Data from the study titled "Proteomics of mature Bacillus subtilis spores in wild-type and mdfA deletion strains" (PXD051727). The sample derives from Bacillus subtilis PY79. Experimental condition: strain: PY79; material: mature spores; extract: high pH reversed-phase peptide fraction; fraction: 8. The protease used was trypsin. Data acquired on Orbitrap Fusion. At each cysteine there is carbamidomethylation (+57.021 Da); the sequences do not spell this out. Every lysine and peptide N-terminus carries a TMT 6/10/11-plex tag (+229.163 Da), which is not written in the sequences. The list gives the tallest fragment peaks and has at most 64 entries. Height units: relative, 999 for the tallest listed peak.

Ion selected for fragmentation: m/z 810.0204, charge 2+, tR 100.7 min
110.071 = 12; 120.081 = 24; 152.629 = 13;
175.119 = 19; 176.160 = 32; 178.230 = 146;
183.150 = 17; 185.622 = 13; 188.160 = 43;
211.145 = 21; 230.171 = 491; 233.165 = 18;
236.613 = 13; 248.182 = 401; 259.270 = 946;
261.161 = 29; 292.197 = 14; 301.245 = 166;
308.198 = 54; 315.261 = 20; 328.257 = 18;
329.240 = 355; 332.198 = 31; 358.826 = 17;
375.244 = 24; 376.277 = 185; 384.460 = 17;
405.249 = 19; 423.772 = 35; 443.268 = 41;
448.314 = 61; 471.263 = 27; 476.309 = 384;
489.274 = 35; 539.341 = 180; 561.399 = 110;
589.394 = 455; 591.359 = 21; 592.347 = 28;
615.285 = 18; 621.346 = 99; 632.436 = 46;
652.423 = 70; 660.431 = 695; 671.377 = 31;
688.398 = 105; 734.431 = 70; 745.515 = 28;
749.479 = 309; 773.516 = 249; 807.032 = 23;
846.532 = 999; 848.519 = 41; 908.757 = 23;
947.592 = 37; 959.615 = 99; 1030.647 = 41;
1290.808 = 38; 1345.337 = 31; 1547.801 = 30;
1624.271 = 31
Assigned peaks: 376.28: y1 +K, 539.34: y2 +Y, 652.42: y3 +L, 749.48: y4 +P, 846.53: y5 +P, 423.77: y5++, 959.62: y6 +L, 1030.65: y7 +A, 1290.81: y9 +FI, 329.24: b1 +V, 476.31: b2 +F, 589.39: b3 +I, 660.43: b4 +A, 773.52: b5 +L, 301.25: a1, 448.31: a2, 561.40: a3, 632.44: a4, 183.15: int. LP-CO, 211.15: int. LP, 233.17: int. FI-CO, 261.16: int. FI, 308.20: int. LPP, 332.20: int. FIA, 471.26: int. PPLY, 120.08: immonium F, 230.17: intact tag
Proposed sequence: VFIALPPLYK (near certain)
Mods: only the fixed ones
Theoretical neutral mass: 1618.0264 Da
Bond coverage: 9 of 9
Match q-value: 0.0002
Source protein: DNA topoisomerase 4 subunit B (parE, Q59192)
Position in protein: 531-540
Precursor neutral mass: 1618.026 Da